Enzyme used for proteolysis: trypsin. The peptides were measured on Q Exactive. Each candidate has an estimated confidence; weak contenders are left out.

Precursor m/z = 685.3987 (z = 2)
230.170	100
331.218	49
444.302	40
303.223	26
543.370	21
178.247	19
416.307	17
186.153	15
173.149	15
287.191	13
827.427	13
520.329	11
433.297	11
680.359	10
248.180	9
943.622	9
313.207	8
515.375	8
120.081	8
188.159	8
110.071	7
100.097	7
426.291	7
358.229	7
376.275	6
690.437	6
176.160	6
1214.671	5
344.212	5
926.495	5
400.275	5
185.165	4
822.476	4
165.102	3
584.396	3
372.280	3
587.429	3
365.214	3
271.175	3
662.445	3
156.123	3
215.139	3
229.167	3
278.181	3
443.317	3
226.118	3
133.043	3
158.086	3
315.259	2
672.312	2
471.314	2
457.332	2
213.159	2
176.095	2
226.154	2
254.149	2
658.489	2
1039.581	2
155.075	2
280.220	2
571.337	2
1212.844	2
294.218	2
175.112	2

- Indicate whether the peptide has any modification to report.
  Yes, record a TMT 6/10/11-plex tag on the N-terminus, carbamidomethylation on C5 and a TMT 6/10/11-plex tag on K8.

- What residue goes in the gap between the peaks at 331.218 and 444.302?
  The gap equals 113.084 and corresponds to leucine or isoleucine (L/I), which has a residue mass of 113.084.

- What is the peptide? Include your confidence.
  (tmt)-TLVFC(cam)SGK(tmt) (0.99)

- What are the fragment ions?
  y1: 376.275
y2: 433.297
y3: 520.329
y4: 680.359
y5: 827.427
y6: 926.495
y7: 1039.581
b1: 331.218
b2: 444.302
b3: 543.370
b4: 690.437
b2-H2O: 426.291
a1: 303.223
a2: 416.307
a3: 515.375
a4: 662.445
LV-CO internal: 185.165
LV internal: 213.159
immonium F: 120.081
immonium C(cam): 133.043
intact tag: 230.170

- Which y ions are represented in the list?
  y1, y2, y3, y4, y5, y6 and y7.

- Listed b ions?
  b1, b2, b3 and b4.

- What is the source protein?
  2-oxoadipate dehydrogenase complex component E1 (DHTKD1, Q96HY7), residues 804 to 811.

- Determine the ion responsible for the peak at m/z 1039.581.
  m/z 1039.581 is identified as y7, representing the last 7 residues (LVFCSGK), charge 1+.